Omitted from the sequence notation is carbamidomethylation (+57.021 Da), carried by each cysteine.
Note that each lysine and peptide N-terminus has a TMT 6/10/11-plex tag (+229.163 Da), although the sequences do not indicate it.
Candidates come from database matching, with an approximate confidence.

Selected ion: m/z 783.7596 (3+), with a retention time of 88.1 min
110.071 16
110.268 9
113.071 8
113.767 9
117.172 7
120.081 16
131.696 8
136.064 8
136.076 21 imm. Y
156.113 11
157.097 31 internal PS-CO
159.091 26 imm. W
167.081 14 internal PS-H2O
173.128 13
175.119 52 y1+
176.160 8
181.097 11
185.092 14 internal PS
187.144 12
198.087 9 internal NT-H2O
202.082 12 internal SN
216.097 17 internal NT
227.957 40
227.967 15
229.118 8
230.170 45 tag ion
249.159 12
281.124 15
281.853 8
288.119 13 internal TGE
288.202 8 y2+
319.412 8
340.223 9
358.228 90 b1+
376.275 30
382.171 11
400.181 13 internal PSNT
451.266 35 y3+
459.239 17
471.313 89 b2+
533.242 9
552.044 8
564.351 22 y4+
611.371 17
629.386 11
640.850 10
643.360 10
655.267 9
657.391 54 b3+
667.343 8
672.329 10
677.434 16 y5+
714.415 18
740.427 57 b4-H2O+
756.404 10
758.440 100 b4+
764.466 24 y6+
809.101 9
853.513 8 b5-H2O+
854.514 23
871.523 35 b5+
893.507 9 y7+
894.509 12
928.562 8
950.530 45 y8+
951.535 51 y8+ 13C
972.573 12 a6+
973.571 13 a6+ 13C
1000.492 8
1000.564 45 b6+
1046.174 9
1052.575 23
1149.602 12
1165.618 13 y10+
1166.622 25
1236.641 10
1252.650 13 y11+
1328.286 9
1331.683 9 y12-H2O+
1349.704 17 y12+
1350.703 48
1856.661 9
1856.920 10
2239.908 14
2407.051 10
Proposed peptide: QLWTLEPSNTGESIIYLR (confident, 99%)
Modifications: only the fixed ones; Formula: C104[13C]4H170N25[15N]O32; Calculated monoisotopic mass: 2348.2579 Da; Matched intensity: 61%; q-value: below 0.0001; Observed mass: 2348.257 Da

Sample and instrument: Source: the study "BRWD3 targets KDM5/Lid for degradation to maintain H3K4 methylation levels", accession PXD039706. The sample analysed here came from Drosophila melanogaster. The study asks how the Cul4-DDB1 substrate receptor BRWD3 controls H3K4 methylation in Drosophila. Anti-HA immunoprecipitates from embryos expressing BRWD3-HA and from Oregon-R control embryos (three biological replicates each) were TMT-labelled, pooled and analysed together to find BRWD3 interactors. Experimental condition: material: embryos; time: 18-24 h after egg laying; extract: anti-HA immunoprecipitation; mixed conditions: BRWD3-HA IP and Oregon-R control IP, 3 replicates each. Digestion protease: trypsin. Precursors were fragmented using HCD; instrument: Orbitrap Fusion.